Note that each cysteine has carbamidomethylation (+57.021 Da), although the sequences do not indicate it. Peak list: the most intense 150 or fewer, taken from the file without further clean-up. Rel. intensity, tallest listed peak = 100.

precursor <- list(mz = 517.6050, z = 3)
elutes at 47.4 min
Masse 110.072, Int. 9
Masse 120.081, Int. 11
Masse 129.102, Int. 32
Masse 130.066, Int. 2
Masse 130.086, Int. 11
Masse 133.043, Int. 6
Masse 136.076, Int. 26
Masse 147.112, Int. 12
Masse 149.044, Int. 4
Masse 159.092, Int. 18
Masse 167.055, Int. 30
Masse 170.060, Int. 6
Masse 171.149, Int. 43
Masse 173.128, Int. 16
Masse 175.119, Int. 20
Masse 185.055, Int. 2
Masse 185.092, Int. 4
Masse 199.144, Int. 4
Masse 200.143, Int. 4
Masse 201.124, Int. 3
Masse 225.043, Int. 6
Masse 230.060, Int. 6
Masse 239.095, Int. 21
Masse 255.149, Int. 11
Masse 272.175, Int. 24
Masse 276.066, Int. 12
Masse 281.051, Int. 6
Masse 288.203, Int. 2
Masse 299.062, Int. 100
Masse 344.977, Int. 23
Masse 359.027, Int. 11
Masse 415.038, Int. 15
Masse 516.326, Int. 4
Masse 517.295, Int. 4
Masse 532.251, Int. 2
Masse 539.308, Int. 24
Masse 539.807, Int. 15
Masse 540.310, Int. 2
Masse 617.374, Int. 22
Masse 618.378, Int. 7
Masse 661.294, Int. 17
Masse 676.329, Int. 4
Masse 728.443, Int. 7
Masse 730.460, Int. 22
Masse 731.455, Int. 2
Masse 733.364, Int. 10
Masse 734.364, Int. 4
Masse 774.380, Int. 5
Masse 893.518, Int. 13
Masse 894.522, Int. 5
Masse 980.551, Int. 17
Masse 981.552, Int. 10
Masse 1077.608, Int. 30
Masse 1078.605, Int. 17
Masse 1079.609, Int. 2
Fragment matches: 175.119 y1 +R, 617.374 y5, 730.460 y6 +L, 893.518 y7 +Y, 980.551 y8 +S, 1077.608 y9 +P, 539.308 y9^2+, 199.144 b2 +VV, 171.149 a2, 676.329 internal PSYLTN, 133.043 imm. C(cam), 136.076 imm. Y, 539.807 y9^2+ isotope, 540.310 y9^2+ 2nd isotope, 618.378 y5 isotope, 894.522 y7 isotope, 981.552 y8 isotope, 1078.605 y9 isotope, 1079.609 y9 2nd isotope
Best match: VVCDPSYLTNKVR
Certainty: 99%
Chemical formula: C67H111N19O21S; Calculated mass: 1549.7923 Da; Mass error: +0.6 ppm; Matched intensity: 39%; Bond coverage: 7 of 12; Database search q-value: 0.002; Neutral mass: 1549.793 Da

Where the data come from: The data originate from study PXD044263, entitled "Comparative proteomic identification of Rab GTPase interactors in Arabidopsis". Taxonomy: Arabidopsis thaliana. Experimental condition: strain: Col-0; material: roots; treatment: naphthyl acetic acid; dose: 5 µM; time: 3 days after treatment (17 days growth); medium: 0.3x Murashige and Skoog, 1% sucrose, liquid; extract: anti-GFP co-immunoprecipitation of crosslinked microsomes. The protein sample was treated with trypsin for digestion. Spectrometer: Q Exactive.